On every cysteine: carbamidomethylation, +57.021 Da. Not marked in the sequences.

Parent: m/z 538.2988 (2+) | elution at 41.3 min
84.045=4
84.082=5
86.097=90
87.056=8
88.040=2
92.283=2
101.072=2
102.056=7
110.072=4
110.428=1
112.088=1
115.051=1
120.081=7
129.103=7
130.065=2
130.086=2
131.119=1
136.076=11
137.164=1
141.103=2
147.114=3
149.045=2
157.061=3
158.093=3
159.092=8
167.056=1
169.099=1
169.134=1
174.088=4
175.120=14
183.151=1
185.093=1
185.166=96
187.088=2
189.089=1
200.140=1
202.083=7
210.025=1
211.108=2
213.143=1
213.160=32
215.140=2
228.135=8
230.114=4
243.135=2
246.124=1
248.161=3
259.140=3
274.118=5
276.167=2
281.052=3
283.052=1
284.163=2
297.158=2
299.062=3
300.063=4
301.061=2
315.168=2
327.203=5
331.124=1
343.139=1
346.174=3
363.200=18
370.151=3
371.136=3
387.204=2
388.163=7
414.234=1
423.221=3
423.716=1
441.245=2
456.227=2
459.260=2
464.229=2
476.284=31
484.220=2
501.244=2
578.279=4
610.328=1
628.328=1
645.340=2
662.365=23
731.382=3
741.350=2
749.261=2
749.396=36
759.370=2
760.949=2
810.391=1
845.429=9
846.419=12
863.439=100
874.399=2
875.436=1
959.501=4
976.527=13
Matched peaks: 86.097: imm L/I | 87.056: imm N | 112.088: imm R-NH3 | 158.093: y1-NH3 | 159.092: imm W | 174.088: internal NS-CO | 175.120: y1 | 185.166: a2 | 189.089: internal ST | 200.140: internal LN-CO | 202.083: internal NS | 213.160: b2 | 228.135: internal LN | 246.124: internal SW-CO | 259.140: y2-NH3 | 274.118: internal SW | 276.167: y2 | 297.158: internal LNS-H2O | 315.168: internal LNS | 327.203: b3 | 346.174: y3-NH3 | 363.200: y3 | 370.151: internal NSW-H2O | 387.204: internal SWL | 388.163: internal NSW | 414.234: b4 | 423.221: y7-H2O++ | 459.260: y4-NH3 | 476.284: y4 | 501.244: internal LNSW | 645.340: y5-NH3 | 662.365: y5 | 731.382: y6-H2O | 749.396: y6 | 845.429: y7-H2O | 846.419: y7-NH3 | 863.439: y7 | 959.501: y8-NH3 | 976.527: y8
Leading candidate: VLNSWLSTR (prob. 99%)
Modifications: none; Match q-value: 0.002; From protein: Elongation factor 1-beta (FUG_LOCUS257877, A0A2H3FTD3); Residues: 14-22; Organism: Gibberella zeae; Observed mass: 1074.583 Da

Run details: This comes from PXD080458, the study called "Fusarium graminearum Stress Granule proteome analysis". In terms of species, the sample is from Fusarium graminearum. The sample: extract: stress granule-enriched fraction. Protease for the digest: trypsin. MS used: Q Exactive.